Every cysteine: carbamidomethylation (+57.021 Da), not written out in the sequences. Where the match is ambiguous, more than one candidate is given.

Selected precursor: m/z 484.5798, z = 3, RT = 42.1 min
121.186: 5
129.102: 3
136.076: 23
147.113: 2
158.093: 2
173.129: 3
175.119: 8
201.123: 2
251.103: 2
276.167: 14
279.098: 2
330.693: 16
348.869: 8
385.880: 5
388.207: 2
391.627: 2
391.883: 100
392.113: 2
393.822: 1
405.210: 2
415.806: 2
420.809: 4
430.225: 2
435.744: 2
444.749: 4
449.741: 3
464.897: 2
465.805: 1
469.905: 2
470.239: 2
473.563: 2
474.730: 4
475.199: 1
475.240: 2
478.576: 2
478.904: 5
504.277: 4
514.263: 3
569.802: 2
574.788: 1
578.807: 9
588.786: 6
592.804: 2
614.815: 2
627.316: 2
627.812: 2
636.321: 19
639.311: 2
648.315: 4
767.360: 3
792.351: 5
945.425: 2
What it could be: {"YDERIDRVETR": "99%"}
Monoisotopic mass: 1450.7165 Da
Share of listed intensity explained: 79%
Bond coverage: 10 of 10
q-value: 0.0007
From protein: Cytoplasmic dynein 1 heavy chain 1 (DYNC1H1, Q14204)
Organism: Homo sapiens
Measured neutral mass: 1450.718 Da
Annotated peaks:
121.186: 5 <?>
129.102: 3 <?>
136.076: 23 <immonium Y>
147.113: 2 <?>
158.093: 2 <y1-NH3>
173.129: 3 <?>
175.119: 8 <y1>
201.123: 2 <?>
251.103: 2 <a2>
276.167: 14 <y2>
279.098: 2 <b2>
330.693: 16 <y5 2+>
348.869: 8 <y8 3+>
385.880: 5 <?>
388.207: 2 <y6 2+>
391.627: 2 <?>
391.883: 100 <y9 3+>
392.113: 2 <?>
393.822: 1 <?>
405.210: 2 <y3>
415.806: 2 <?>
420.809: 4 <?>
430.225: 2 <y10 3+>
435.744: 2 <y7-H2O 2+>
444.749: 4 <y7 2+>
449.741: 3 <?>
464.897: 2 <?>
465.805: 1 <?>
469.905: 2 <?>
470.239: 2 <?>
473.563: 2 <?>
474.730: 4 <b7 2+>
475.199: 1 <?>
475.240: 2 <?>
478.576: 2 <precursor-H2O 3+>
478.904: 5 <precursor-NH3 3+>
504.277: 4 <y4>
514.263: 3 <internal DERI>
569.802: 2 <?>
574.788: 1 <?>
578.807: 9 <y9-NH3 2+>
588.786: 6 <b9 2+>
592.804: 2 <?>
614.815: 2 <?>
627.316: 2 <?>
627.812: 2 <?>
636.321: 19 <y10-NH3 2+>
639.311: 2 <b10 2+>
648.315: 4 <?>
767.360: 3 <?>
792.351: 5 <b6>
945.425: 2 <?>

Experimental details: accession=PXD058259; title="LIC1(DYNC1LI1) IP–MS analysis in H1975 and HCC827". Organism(s): Homo sapiens. Non-denaturing lysis with protease/phosphatase inhibitors; anti-V5 IP of V5-DYNC1LI1 (vs IgG) on Protein A/G magnetic beads; 10% SDS-PAGE, in-gel digestion, LC-MS/MS on LCQ Classic. Sample conditions: strain: NCI-H1975; material: cell lysate immunoprecipitate; extract: anti-V5 immunoprecipitation, in-gel digest. Peptides were produced with trypsin as the protease. The fragments were produced by HCD.